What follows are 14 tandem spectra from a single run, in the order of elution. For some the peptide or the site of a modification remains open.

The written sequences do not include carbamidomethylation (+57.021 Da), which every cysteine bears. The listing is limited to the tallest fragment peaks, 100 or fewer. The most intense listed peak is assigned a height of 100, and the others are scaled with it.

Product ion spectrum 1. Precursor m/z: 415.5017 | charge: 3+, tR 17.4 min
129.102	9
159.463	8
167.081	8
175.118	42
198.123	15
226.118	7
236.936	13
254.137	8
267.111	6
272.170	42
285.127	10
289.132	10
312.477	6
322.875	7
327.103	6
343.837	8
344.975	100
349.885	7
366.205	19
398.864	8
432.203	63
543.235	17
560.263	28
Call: KCS[Phospho]QTQCPR
Reliability: moderate, 80%
Runners-up: KCSQT[Phospho]QCPR - very low, 20%
The doubt is over which residue is modified.
From protein: Protein PML (PML, P29590)
Position in protein: 478-486
Peak annotations under the best match: 175.118 y1, 272.170 y2, 289.132 b2, 432.203 y3, 543.235 y4-NH3, 560.263 y4

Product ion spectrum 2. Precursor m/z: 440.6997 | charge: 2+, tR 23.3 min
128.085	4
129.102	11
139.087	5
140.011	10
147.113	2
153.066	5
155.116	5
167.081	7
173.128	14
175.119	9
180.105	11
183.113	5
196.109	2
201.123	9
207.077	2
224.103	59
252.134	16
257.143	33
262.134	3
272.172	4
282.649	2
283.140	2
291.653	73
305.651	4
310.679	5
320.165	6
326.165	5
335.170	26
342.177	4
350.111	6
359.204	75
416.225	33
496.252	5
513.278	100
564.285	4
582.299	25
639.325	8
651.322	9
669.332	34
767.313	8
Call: LSS[Phospho]PGPSR
Reliability: very high, 99%
Runners-up: none close
Modified residues: phosphorylation on S3
Intensity explained: 73%
Bonds covered: 6 of 7
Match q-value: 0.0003
From protein: Thioredoxin reductase 3 (TXNRD3, Q86VQ6)
Position in protein: 40-47
Peak annotations: 173.128 a2, 175.119 y1, 183.113 b2-H2O, 201.123 b2, 252.134 internal PGP, 257.143 y5²⁺, 291.653 y6-H3PO4²⁺, 335.170 y7-H3PO4²⁺, 342.177 y3-NH3, 350.111 b3-H2O, 359.204 y3, 416.225 y4, 496.252 y5-NH3, 513.278 y5, 582.299 y6-H3PO4, 669.332 y7-H3PO4, 767.313 y7

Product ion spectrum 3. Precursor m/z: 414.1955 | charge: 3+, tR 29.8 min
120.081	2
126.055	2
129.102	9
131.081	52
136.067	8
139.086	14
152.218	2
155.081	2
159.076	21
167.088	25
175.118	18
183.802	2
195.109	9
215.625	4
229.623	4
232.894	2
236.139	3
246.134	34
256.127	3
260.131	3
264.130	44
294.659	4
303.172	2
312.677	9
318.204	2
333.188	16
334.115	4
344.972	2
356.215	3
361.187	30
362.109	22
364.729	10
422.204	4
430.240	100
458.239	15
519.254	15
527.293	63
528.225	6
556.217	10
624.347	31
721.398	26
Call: SAPPS[Phospho]PPPPGTR
Reliability: very high, 98%
Runners-up: none close
Modified residues: phosphorylation on S5
Intensity explained: 62%
Bonds covered: 8 of 11
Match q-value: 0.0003
From protein: G-protein-signaling modulator 3 (GPSM3, Q9Y4H4)
Position in protein: 35-46
Peak annotations: 131.081 a2, 155.081 internal PG, 159.076 b2, 175.118 y1, 215.625 y4²⁺, 256.127 b3, 312.677 y6²⁺, 333.188 y3, 362.109 internal PPS[Phospho], 422.204 b5-H3PO4, 430.240 y4, 519.254 b6-H3PO4, 527.293 y5, 556.217 internal PPS[Phospho]PP, 624.347 y6, 721.398 y7

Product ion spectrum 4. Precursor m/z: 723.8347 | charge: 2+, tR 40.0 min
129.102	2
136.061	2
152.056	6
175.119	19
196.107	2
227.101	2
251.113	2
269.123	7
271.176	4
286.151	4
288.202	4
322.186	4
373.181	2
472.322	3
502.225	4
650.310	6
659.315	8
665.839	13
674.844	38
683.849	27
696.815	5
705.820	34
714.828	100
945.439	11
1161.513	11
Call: ERSETEY[Phospho]ALLR
Reliability: high, 95%
Runners-up: none close
Modified residues: phosphorylation on Y7
Intensity explained: 69%
Bonds covered: 7 of 10
From protein: Germinal center-associated signaling and motility-like protein (GCSAML, Q5JQS6)
Position in protein: 104-114
Peak annotations: 175.119 y1, 269.123 b2-NH3, 271.176 y2-NH3, 286.151 b2, 288.202 y2, 373.181 b3, 472.322 y4, 502.225 b4, 650.310 y10-H2O²⁺, 659.315 y10²⁺, 674.844 parent-H3PO4²⁺, 714.828 parent-H2O²⁺, 945.439 y7, 1161.513 y9

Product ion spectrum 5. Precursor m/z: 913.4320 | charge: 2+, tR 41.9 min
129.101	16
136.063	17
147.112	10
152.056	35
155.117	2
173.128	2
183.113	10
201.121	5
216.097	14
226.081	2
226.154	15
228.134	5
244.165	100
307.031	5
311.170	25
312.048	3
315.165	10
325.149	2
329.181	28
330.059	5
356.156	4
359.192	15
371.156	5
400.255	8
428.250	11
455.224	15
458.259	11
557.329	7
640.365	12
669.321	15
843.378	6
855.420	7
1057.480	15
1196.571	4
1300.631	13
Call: LSQVSDSVSGQT[Phospho]VVDPK
Reliability: low, 50%
Runners-up: LSQVSDSVS[Phospho]GQTVVDPK - very low, 30%; LSQVSDS[Phospho]VSGQTVVDPK - very low, 20%
The doubt is over which residue is modified.
From protein: Pre-mRNA-processing factor 6 (PRPF6, O94906)
Position in protein: 255-271
Peak annotations under the best match: 129.101 y1-H2O, 147.112 y1, 173.128 a2, 183.113 b2-H2O, 201.121 b2, 216.097 internal SQ, 226.154 y2-H2O, 228.134 internal QV, 244.165 y2, 311.170 b3-H2O, 315.165 internal SQV, 329.181 b3, 359.192 y3, 400.255 a4, 428.250 b4, 458.259 y4, 557.329 y5, 640.365 y6-H3PO4, 1300.631 y13-H3PO4

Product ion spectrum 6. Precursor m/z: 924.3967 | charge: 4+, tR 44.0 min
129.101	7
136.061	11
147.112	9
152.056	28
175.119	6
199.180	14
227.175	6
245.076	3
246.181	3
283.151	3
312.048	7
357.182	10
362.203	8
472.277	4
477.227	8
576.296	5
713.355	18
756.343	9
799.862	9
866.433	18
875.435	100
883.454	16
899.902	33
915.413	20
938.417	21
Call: ILDELDKDDSTHESLSQESES[Phospho]EEDGIHVDSQK
Reliability: very low, 25%
Runners-up: ILDELDKDDSTHESLSQES[Phospho]ESEEDGIHVDSQK - very low, 25%; ILDELDKDDSTHESLS[Phospho]QESESEEDGIHVDSQK - very low, 20%; ILDELDKDDSTHES[Phospho]LSQESESEEDGIHVDSQK - very low, 5%
The doubt is over which residue is modified.
From protein: RNA polymerase II-associated protein 3 (RPAP3, Q9H6T3)
Position in protein: 101-132
Peak annotations under the best match: 129.101 y1-H2O, 147.112 y1, 199.180 a2, 227.175 b2, 245.076 internal DE, 357.182 y6²⁺, 362.203 y3, 477.227 y4, 576.296 y5, 713.355 y6, 756.343 b13²⁺, 799.862 b14²⁺, 866.433 y8-NH3, 883.454 y8, 899.902 parent-H3PO4⁴⁺

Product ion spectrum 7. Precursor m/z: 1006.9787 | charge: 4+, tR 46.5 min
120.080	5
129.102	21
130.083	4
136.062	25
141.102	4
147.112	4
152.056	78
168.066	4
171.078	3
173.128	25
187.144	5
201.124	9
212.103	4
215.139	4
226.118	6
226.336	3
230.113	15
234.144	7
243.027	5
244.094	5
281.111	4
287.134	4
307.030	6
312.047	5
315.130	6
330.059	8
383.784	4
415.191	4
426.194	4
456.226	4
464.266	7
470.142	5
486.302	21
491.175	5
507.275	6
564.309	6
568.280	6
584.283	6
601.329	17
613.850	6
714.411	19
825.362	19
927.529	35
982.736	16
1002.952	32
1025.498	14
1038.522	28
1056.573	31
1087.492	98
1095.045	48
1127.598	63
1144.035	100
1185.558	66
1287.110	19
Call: SLDGAAAVDSADRS[Phospho]PRPTSAPAITQGQVAEGGVLDAS[Phospho]AKK
Reliability: low, 60%
Runners-up: SLDGAAAVDS[Phospho]ADRSPRPTSAPAITQGQVAEGGVLDAS[Phospho]AKK - very low, 15%; SLDGAAAVDSADRSPRPTS[Phospho]APAITQGQVAEGGVLDAS[Phospho]AKK - very low, 5%
The doubt is over which residue is modified.
Peak annotations under the best match: 129.102 y1-H2O, 147.112 y1, 173.128 a2, 187.144 internal IT-CO, 201.124 b2, 212.103 internal TQ-H2O, 215.139 internal IT, 230.113 internal TQ, 244.094 internal DGA, 287.134 internal TQG, 315.130 internal DGAA, 415.191 internal TQGQ, 426.194 b5-H2O, 456.226 y8²⁺, 464.266 y10-H3PO4²⁺, 486.302 y5-H3PO4, 564.309 y12-H3PO4²⁺, 568.280 b7-H2O, 584.283 y5, 601.329 y6-H3PO4, 613.850 y13-H3PO4²⁺, 714.411 y7-H3PO4, 825.362 b16²⁺, 927.529 y10-H3PO4, 1025.498 y10, 1038.522 b22-H3PO4²⁺, 1056.573 y11-H3PO4, 1087.492 b22²⁺, 1095.045 b23-H3PO4²⁺, 1127.598 y12-H3PO4, 1144.035 b23²⁺, 1185.558 b24-H2O²⁺, 1287.110 b26²⁺

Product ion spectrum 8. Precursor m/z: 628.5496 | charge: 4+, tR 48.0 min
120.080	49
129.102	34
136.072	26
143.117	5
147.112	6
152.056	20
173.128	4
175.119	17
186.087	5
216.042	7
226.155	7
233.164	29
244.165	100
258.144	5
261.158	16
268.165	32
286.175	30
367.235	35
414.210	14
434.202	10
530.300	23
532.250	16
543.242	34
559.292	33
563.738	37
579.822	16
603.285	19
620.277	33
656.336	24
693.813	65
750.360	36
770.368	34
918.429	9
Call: RQEELNNQLFLY[Phospho]DTHQNLR
Reliability: very high, 98%
Runners-up: none close
Modified residues: phosphorylation on Y12
Intensity explained: 52%
Bonds covered: 10 of 18
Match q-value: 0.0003
From protein: 1-phosphatidylinositol 4,5-bisphosphate phosphodiesterase gamma-2 (PLCG2, P16885)
Position in protein: 1206-1224
Peak annotations: 120.080 imm F, 175.119 y1, 216.042 imm Y(ph), 233.164 internal LF-CO, 261.158 internal LF, 414.210 b3, 434.202 b7-NH3²⁺, 530.300 y4, 543.242 b4, 563.738 y8²⁺, 620.277 y9²⁺, 656.336 b5, 693.813 y10²⁺, 750.360 y11²⁺, 770.368 b6

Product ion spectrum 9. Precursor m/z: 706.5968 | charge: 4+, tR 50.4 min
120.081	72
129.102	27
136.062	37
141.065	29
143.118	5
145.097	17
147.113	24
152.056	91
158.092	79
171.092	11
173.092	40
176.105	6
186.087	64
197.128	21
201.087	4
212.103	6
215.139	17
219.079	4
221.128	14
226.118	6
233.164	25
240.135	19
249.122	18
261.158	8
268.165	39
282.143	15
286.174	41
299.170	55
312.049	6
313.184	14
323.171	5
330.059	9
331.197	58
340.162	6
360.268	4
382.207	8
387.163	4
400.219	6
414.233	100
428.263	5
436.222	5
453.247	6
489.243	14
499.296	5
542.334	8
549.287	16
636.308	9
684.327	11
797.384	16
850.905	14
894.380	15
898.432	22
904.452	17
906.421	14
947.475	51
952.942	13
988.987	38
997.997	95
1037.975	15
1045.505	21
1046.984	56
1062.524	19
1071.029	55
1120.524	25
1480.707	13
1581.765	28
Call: NALTALFTSSGRPPSQPNTQDKT[Phospho]PSK
Reliability: moderate, 80%
Runners-up: NALTALFTSSGRPPSQPNTQDKTPS[Phospho]K - very low, 5%
The doubt is over which residue is modified.
From protein: Cip1-interacting zinc finger protein (CIZ1, Q9ULV3)
Position in protein: 854-879
Peak annotations under the best match: 120.081 imm F, 129.102 y1-H2O, 145.097 internal TA-CO, 147.113 y1, 158.092 a2, 173.092 internal TA, 186.087 b2, 197.128 internal LT-H2O, 212.103 internal PN, 215.139 internal LT, 221.128 internal FT-CO, 226.118 internal QP, 233.164 internal LF-CO, 249.122 internal FT, 261.158 internal LF, 268.165 internal ALT-H2O, 282.143 b3-NH3, 286.174 internal ALT, 299.170 b3, 313.184 y3-H2O, 331.197 y3, 340.162 internal QPN, 382.207 b4-H2O, 400.219 b4, 414.233 y4-H3PO4, 453.247 b5-H2O, 542.334 y5-H3PO4, 549.287 y10-H3PO4²⁺, 684.327 internal PNTQDK, 947.475 y18-H3PO4²⁺, 952.942 y17²⁺, 997.997 y19-H3PO4²⁺, 1037.975 y19-H2O²⁺, 1046.984 y19²⁺, 1120.524 y20²⁺

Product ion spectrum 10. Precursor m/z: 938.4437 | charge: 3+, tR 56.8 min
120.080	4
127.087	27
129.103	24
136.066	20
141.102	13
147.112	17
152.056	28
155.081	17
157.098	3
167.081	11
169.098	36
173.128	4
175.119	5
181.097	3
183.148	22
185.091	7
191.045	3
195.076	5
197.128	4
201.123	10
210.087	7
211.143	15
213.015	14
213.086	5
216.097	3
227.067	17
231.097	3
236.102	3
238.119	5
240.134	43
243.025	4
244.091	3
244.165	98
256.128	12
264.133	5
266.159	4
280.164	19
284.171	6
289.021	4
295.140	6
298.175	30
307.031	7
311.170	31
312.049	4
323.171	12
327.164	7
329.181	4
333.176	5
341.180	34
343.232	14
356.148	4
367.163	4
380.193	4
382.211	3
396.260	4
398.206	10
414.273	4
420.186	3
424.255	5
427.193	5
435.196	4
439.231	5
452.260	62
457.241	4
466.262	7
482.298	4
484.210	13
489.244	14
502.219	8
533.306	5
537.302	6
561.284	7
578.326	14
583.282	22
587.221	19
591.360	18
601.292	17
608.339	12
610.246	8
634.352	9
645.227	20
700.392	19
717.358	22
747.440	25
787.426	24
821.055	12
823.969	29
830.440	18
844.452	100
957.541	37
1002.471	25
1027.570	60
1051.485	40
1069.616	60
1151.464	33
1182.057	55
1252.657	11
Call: TENGTCPSPPQPLS[Phospho]PAAALGSGSAAAVPK
Reliability: very low, 25%
Runners-up: TENGTCPS[Phospho]PPQPLSPAAALGSGSAAAVPK - very low, 20%; TENGT[Phospho]CPSPPQPLSPAAALGSGSAAAVPK - very low, 20%; T[Phospho]ENGTCPSPPQPLSPAAALGSGSAAAVPK - very low, 20%
The doubt is over which residue is modified.
From protein: Forkhead box protein C1 (FOXC1, Q12948)
Position in protein: 228-256
Peak annotations under the best match: 129.103 y1-H2O, 147.112 y1, 213.086 b2-H2O, 216.097 internal GSA, 231.097 b2, 240.134 internal PAA, 244.165 y2, 311.170 internal PAAA, 323.171 internal PPQ, 329.181 internal ALGS, 343.232 y3, 396.260 y4-H2O, 414.273 y4, 424.255 internal PAAAL, 533.306 internal PPQPL, 634.352 y15²⁺, 645.227 b6-H2O, 700.392 y8, 787.426 y9, 844.452 y10, 957.541 y11, 1151.464 b11-H2O

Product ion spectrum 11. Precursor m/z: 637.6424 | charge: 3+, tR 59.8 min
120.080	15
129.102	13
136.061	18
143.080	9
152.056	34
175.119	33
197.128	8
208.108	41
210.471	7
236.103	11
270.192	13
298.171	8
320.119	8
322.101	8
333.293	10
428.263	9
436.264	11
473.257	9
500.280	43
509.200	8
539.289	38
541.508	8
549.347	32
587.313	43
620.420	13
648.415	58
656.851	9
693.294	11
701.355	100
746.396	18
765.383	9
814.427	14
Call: RIPS[Phospho]IVSS[Phospho]PLNSPLDR
Reliability: high, 85%
Runners-up: RIPS[Phospho]IVS[Phospho]SPLNSPLDR - very low, 15%
The doubt is over which residue is modified.
Modified residues: phosphorylation on S4 and phosphorylation on S8
Intensity explained: 52%
Bonds covered: 6 of 15
From protein: Nuclear pore complex protein Nup153 (NUP153, P49790)
Position in protein: 327-342
Peak annotations under the best match: 175.119 y1, 270.192 b2, 436.264 b4-H3PO4, 500.280 y4, 549.347 b5-H3PO4, 587.313 y5, 648.415 b6-H3PO4, 701.355 y6, 746.396 b6

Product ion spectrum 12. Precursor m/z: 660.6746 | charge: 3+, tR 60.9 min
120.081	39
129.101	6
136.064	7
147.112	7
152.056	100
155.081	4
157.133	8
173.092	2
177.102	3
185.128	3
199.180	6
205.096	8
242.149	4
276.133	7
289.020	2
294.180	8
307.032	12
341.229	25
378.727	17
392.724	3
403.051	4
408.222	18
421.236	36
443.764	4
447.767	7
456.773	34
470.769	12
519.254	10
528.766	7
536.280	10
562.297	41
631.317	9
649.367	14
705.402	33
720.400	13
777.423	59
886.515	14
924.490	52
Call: ALRPPTS[Phospho]PGVFGALQNFK
Reliability: high, 85%
Runners-up: ALRPPT[Phospho]SPGVFGALQNFK - very low, 15%
The doubt is over which residue is modified.
Modified residues: phosphorylation on S7
Intensity explained: 52%
Bonds covered: 10 of 17
From protein: Lysine-specific demethylase PHF2 (PHF2, O75151)
Position in protein: 649-666
Peak annotations under the best match: 120.081 imm F, 129.101 y1-H2O, 147.112 y1, 155.081 internal PG, 157.133 a2, 177.102 internal FG-CO, 185.128 b2, 205.096 internal FG, 242.149 internal LQ, 276.133 internal FGA, 294.180 y2, 341.229 b3, 408.222 y3, 519.254 y4-NH3, 528.766 b10²⁺, 536.280 y4, 649.367 y5, 705.402 b7-H3PO4, 720.400 y6, 777.423 y7, 924.490 y8

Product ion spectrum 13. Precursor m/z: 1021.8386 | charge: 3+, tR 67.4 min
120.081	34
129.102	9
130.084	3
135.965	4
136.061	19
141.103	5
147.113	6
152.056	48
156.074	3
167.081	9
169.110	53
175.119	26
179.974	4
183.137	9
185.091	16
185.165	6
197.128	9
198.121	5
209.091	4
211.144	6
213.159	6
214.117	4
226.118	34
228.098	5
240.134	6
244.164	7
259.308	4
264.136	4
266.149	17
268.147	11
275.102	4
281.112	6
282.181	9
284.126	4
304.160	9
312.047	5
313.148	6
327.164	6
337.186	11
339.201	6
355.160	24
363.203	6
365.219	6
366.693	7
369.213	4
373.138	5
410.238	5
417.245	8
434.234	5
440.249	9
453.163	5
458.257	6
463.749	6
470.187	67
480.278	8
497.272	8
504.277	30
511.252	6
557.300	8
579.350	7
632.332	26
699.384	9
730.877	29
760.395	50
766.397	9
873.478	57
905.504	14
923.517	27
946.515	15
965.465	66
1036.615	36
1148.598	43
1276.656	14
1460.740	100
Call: LVSSAVS[Phospho]PSIIPQEDPSQQFLQQSLER
Reliability: high, 85%
Runners-up: LVSSAVSPS[Phospho]IIPQEDPSQQFLQQSLER - very low, 10%
The doubt is over which residue is modified.
Modified residues: phosphorylation on S7
Intensity explained: 66%
Bonds covered: 13 of 26
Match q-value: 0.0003
From protein: Integrator complex subunit 4 (INTS4, Q96HW7)
Position in protein: 594-620
Peak annotations under the best match: 120.081 imm F, 167.081 internal PS-H2O, 175.119 y1, 185.091 internal PS, 185.165 a2, 198.121 internal PQ-CO, 211.144 internal IP, 213.159 b2, 226.118 internal PQ, 282.181 b3-H2O, 304.160 y2, 313.148 internal PSQ, 339.201 internal IPQ, 355.160 internal PQE, 369.213 b4-H2O, 417.245 y3, 440.249 b5-H2O, 458.257 b5, 470.187 internal PQED, 504.277 y4, 632.332 y5, 730.877 y12²⁺, 760.395 y6, 873.478 y7, 923.517 b10-H3PO4, 965.465 y16²⁺, 1036.615 b11-H3PO4, 1148.598 y9, 1276.656 y10, 1460.740 y12

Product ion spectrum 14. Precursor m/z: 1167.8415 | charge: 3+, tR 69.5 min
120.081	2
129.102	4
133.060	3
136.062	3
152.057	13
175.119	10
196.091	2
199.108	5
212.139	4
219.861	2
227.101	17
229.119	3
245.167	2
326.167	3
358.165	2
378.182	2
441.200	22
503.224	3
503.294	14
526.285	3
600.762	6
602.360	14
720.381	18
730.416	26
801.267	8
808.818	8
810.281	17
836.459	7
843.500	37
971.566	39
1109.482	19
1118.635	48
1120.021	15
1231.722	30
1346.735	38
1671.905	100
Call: KTS[Phospho]DDGGDS[Phospho]PEHDTDIPEVDLFQLQVNTLR
Reliability: low, 40%
Runners-up: KT[Phospho]SDDGGDS[Phospho]PEHDTDIPEVDLFQLQVNTLR - very low, 20%; KTSDDGGDS[Phospho]PEHDT[Phospho]DIPEVDLFQLQVNTLR - very low, 10%; KTS[Phospho]DDGGDSPEHDT[Phospho]DIPEVDLFQLQVNTLR - very low, 5%
The doubt is over which residue is modified.
Peak annotations under the best match: 120.081 imm F, 175.119 y1, 199.108 internal PE-CO, 212.139 b2-H2O, 227.101 internal PE, 229.119 internal DI, 441.200 internal PEVD, 503.294 y4, 602.360 y5, 730.416 y6, 810.281 b15-H3PO4²⁺, 836.459 y14²⁺, 843.500 y7, 971.566 y8, 1118.635 y9, 1231.722 y10, 1346.735 y11, 1671.905 y14

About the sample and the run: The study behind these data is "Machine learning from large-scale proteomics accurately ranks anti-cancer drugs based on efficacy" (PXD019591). The sample under study is from Homo sapiens. The sample: material: cancer cell line. Digested with trypsin. The spectra were recorded on Q Exactive Plus.